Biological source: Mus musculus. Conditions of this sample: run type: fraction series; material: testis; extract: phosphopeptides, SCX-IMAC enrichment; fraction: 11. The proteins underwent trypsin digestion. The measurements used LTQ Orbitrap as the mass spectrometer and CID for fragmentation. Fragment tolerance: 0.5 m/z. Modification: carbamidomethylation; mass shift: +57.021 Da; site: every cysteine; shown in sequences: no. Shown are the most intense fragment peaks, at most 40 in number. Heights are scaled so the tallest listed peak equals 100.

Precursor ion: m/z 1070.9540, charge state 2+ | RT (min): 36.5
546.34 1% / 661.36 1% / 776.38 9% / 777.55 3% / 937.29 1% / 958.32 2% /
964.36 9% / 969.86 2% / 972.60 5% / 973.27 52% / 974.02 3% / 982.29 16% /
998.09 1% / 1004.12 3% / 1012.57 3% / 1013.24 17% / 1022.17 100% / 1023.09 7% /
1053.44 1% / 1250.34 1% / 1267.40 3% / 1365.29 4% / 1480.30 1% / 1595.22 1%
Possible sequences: not identified
Observed mass: 2139.893 Da